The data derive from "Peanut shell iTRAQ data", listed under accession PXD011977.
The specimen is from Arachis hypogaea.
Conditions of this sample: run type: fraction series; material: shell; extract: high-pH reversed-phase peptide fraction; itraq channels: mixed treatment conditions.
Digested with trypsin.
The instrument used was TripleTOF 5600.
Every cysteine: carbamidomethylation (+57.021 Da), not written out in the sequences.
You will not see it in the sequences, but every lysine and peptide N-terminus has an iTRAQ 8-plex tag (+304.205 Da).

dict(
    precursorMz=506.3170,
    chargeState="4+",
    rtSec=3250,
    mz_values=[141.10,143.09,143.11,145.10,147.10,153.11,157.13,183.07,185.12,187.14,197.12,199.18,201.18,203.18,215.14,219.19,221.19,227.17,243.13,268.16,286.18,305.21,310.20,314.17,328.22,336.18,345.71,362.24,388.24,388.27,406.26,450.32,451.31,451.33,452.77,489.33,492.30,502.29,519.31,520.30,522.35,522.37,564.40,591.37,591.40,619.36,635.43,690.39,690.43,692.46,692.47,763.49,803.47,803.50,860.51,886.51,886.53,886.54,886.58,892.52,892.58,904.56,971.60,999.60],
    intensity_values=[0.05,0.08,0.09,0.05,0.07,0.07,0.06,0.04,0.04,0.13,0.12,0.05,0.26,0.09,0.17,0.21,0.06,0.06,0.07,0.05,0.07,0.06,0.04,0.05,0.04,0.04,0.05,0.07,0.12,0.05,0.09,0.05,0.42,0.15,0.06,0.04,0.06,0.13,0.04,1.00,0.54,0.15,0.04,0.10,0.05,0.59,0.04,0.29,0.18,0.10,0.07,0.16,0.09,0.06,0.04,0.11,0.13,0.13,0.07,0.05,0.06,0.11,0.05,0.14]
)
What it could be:
1) TNVALTLLEAGLAK (prob. 99%)
Mods: only the fixed ones
Elemental formula: C77[13C]14H160N22[15N]2O26
Calculated monoisotopic mass: 2021.2346 Da
Mass error: +2.1 ppm
Share of listed intensity explained: 61%
Bond coverage: 11 of 13
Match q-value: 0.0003
Residues the ladder does not order: T6-L8
Peak labels: 187.14 internal LT-CO | 197.12 internal LT-H2O | 199.18 internal LL-CO | 215.14 internal LT | 227.17 internal LL | 243.13 internal LE | 268.16 internal ALT-H2O | 286.18 internal ALT | 305.21 cleaved tag | 314.17 internal LEA | 328.22 internal LTL | 406.26 b1 | 451.31 y1 | 492.30 a2 | 502.29 b2-H2O | 520.30 b2 | 522.35 y2 | 591.37 a3 | 619.36 b3 | 635.43 y3 | 690.39 b4 | 692.46 y4 | 763.49 y5 | 803.50 b5 | 886.53 b6-H2O | 892.52 y6 | 999.60 b7-H2O